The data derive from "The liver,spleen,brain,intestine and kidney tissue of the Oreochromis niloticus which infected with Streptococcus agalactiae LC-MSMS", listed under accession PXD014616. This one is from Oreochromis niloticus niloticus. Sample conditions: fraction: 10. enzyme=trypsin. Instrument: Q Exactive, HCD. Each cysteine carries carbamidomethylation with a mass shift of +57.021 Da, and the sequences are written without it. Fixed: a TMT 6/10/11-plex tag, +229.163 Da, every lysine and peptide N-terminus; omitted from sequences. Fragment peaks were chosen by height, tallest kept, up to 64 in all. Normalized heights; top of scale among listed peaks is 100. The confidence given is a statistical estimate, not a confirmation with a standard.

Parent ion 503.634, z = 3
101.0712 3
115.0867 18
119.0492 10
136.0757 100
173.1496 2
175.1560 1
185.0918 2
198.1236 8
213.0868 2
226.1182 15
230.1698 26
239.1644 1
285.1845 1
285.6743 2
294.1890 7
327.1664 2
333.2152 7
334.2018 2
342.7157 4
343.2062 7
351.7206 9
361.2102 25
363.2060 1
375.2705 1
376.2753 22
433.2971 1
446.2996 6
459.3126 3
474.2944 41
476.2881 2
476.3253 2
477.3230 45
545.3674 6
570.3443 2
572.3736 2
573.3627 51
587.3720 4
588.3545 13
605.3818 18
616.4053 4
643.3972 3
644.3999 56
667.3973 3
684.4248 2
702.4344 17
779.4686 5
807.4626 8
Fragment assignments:
136.0757 Y immonium
644.3999 b4+
573.3627 b3+
477.3230 y2+
474.2944 b2+
230.1698 intact tag
361.2102 b1+
376.2753 y1+
605.3818 y3+
702.4344 y4+
226.1182 internal-PQ
588.3545 y3-NH3+
351.7206 y4++
807.4626 b5+
198.1236 internal-PQ-CO
343.2062 y4-NH3++
294.1890 y3-H2O++
333.2152 a1+
545.3674 a3+
446.2996 a2+
779.4686 a5+
587.3720 y3-H2O+
342.7157 y4-H2O++
616.4053 a4+
101.0712 Q immonium
459.3126 y2-H2O+
684.4248 y4-H2O+
327.1664 internal-PQT
239.1644 y2++
Possible identities: {"MLVAYPQTK": "near certain"}
Molecular formula: C64[13C]8H119N13[15N]2O17S; Theoretical neutral mass: 1507.8838 Da; Backbone bonds with an ion: 8 of 8; Measured neutral mass: 1507.880 Da; Order taken from the database: none